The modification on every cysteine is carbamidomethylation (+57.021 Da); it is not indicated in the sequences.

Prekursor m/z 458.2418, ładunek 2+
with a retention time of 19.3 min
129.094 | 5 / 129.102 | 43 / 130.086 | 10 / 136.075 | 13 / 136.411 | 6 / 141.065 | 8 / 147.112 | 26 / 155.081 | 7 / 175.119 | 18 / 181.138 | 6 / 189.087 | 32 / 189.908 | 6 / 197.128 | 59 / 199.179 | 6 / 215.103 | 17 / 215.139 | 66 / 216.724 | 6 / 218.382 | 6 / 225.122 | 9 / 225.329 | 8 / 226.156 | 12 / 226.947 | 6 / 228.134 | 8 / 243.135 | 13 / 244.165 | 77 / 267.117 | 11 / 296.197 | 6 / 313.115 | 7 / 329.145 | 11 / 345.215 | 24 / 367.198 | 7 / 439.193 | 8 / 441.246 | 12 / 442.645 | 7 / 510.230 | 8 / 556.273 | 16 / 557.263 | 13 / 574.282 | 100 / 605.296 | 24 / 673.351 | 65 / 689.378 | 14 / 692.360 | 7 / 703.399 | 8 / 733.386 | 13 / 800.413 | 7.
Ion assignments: 147.112 = y1, 244.165 = y2, 345.215 = y3, 574.282 = y5, 673.351 = y6, 243.135 = b2, 129.102 = y1-H2O, 130.086 = y1-NH3, 226.156 = y2-H2O, 441.246 = y4-H2O, 556.273 = y5-H2O, 557.263 = y5-NH3, 225.122 = b2-H2O, 215.139 = a2, 215.103 = VD internal, 329.145 = VDN internal
Candidate sequences:
* ELVDNTPK	high
Calculated monoisotopic mass: 914.4709 Da; Precursor mass error: -2.0 ppm; Matched intensity: 61%; Bonds covered: 5 of 7; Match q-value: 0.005; Neutral mass: 914.469 Da

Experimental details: Proteolytic enzyme: trypsin. Which instrument and fragmentation? Q Exactive HF and HCD.